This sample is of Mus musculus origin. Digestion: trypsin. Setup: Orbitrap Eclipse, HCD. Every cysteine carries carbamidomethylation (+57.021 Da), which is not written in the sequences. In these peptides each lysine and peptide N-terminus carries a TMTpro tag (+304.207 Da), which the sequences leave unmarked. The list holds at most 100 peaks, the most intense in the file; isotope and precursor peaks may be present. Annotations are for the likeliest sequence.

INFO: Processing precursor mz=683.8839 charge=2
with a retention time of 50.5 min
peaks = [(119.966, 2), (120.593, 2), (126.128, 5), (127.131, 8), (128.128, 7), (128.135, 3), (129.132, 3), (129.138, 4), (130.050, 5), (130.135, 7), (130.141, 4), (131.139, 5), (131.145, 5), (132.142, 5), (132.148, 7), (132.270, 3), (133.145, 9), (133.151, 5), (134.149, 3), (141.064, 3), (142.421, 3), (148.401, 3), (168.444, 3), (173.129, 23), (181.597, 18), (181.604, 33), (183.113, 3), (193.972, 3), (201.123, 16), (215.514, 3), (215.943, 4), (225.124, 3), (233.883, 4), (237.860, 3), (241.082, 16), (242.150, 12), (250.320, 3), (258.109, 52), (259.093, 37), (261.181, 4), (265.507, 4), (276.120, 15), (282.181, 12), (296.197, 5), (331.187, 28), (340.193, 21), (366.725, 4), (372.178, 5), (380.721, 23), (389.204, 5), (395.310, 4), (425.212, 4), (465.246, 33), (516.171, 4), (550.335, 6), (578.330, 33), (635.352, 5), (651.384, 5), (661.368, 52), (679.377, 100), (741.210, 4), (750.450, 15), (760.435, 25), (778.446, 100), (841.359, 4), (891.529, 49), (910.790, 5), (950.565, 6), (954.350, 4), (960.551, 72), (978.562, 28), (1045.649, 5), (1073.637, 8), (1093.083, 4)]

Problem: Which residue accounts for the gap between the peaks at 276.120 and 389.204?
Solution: Between the peaks lies a gap of 113.084, matching leucine or isoleucine (L/I), for which the residue mass is 113.084.

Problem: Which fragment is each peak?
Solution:
126.128	reporter
127.131	reporter
128.128	reporter
128.135	reporter
129.132	reporter
129.138	reporter
130.050	y1-H2O
130.135	reporter
130.141	reporter
131.139	reporter
131.145	reporter
132.142	reporter
132.148	reporter
133.145	reporter
133.151	reporter
134.149	reporter
173.129	internal TV-CO
183.113	internal TV-H2O
201.123	internal TV
242.150	internal LQ
258.109	y2-H2O
259.093	y2-NH3
276.120	y2
372.178	y3-NH3
389.204	y3
465.246	b1
550.335	a2
578.330	b2
651.384	a3
661.368	b3-H2O
679.377	b3
750.450	a4
760.435	b4-H2O
778.446	b4
891.529	b5
950.565	a6
960.551	b6-H2O
978.562	b6
1073.637	b7-H2O

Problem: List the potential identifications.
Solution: CLTVLSLQE
Match confidence: 0.99

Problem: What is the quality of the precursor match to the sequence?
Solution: With a calculated m/z of 683.8822, the error comes to +2.5 ppm.

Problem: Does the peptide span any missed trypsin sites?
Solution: Count: 0.